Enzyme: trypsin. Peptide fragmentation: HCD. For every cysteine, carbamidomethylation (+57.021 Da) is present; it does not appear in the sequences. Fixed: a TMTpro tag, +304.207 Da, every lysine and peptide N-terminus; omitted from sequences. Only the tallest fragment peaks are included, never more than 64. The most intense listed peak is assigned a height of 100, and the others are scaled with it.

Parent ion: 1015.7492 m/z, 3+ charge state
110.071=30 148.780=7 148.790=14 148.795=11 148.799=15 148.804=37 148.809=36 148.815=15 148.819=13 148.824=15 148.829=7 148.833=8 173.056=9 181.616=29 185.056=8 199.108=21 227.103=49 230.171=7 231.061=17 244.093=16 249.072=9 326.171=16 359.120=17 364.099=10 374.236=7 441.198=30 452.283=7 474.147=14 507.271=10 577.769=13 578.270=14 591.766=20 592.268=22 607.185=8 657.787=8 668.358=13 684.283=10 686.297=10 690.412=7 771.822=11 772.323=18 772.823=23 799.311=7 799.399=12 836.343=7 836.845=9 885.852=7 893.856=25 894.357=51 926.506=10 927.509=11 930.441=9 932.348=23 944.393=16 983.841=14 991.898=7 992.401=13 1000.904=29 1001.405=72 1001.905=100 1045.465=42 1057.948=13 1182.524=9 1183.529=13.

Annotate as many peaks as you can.
y2 +DD = 249.072, y3 +D = 364.099, y6 +DGA = 607.185, y9 +PEV = 932.348, b1 +F = 452.283, b3 +SE = 668.358, b4 +M = 799.399, b5 +M = 930.441, b6 +D = 1045.465, b7 +H = 1182.524, b7++ = 591.766, b11++ = 771.822, b12++ +E = 836.343, b13++ +D = 893.856, b15++ +VD = 1000.904, y2-H2O = 231.061, y5-H2O = 474.147, b15-H2O++ = 991.898, internal DGA = 244.093, internal DLP = 326.171, internal GGDE = 359.120, internal PEVD = 441.198, imm(H) = 110.071, b7++ M+1 = 592.268, b11++ M+1 = 772.323, b11++ M+2 = 772.823, b12++ M+1 = 836.845, b13++ M+1 = 894.357, b15-H2O++ M+1 = 992.401, b7 M+1 = 1183.529

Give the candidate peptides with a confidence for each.
FSEMMDHMGGDEDVDLPEVDGADDD - confident

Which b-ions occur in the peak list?
b1, b3, b4, b5, b6, b7, b11, b12, b13 and b15.

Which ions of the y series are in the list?
y2, y3, y6 and y9.

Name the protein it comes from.
Prostaglandin E synthase 3 (Ptges3, Q9R0Q7), residues 123 to 147.

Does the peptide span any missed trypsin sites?
Missed cleavages: none.